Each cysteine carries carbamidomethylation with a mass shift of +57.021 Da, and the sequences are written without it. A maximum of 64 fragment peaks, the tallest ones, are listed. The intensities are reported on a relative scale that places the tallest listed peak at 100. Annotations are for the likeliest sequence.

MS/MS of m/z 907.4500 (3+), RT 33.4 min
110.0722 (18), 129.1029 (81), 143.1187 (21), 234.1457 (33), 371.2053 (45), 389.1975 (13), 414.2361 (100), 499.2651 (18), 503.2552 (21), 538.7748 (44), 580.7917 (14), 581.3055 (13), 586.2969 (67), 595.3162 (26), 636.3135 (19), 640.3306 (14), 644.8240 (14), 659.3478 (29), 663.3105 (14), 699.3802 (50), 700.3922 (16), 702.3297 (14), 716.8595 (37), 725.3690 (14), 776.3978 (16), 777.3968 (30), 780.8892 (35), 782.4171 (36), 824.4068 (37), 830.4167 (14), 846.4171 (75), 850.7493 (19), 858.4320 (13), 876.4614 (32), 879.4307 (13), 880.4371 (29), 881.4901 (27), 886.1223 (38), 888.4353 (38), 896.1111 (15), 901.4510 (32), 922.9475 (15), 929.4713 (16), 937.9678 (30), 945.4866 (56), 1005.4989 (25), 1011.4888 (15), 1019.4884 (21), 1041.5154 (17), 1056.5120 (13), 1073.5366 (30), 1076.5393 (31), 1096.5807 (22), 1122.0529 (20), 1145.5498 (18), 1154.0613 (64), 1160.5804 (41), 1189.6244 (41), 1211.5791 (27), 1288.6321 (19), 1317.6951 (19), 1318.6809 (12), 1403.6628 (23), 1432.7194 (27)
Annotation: immonium H = 110.0722, y1-H2O = 129.1029, a2 = 143.1187, y2 = 234.1457, y3 = 371.2053, b7++ = 389.1975, b4 = 414.2361, y4 = 499.2651, b9++ = 503.2552, b10++ = 538.7748, y10++ = 580.7917, y5 = 586.2969, b11++ = 595.3162, y11-NH3++ = 636.3135, b6 = 640.3306, y11++ = 644.8240, b12++ = 659.3478, internal PEHVEA = 663.3105, y6 = 699.3802, y12++ = 702.3297, b13++ = 716.8595, b7 = 777.3968, b14++ = 780.8892, y7-CH4SO = 782.4171, b15++ = 824.4068, y7 = 846.4171, y22+++ = 850.7493, y15++ = 858.4320, b8 = 876.4614, b16-H2O++ = 879.4307, y8-CH4SO = 881.4901, precursor-CH4SO+++ = 886.1223, b16++ = 888.4353, precursor-H2O+++ = 901.4510, y16++ = 922.9475, b17++ = 937.9678, y8 = 945.4866, b9 = 1005.4989, b18++ = 1011.4888, y9-NH3 = 1056.5120, y9 = 1073.5366, b10 = 1076.5393, y10-CH4SO = 1096.5807, y20-CH4SO++ = 1122.0529, y20-NH3++ = 1145.5498, y20++ = 1154.0613, y10 = 1160.5804, b11 = 1189.6244, y21++ = 1211.5791, y11 = 1288.6321, b12 = 1317.6951, y12 = 1403.6628, b13 = 1432.7194
Potential peptides: {"GLKDPEHVEALQDQSQVM(ox)LSQHSK": 0.99}
Monoisotopic mass: 2719.3235 Da
Precursor mass error: +1.7 ppm
Species: Homo sapiens
Precursor neutral mass: 2719.328 Da
Order taken from the database: G1-L2, P5-E6, S23-K24

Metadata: The sample was sourced from Homo sapiens. Peptides were generated by digestion with trypsin. How were the ions fragmented? By HCD.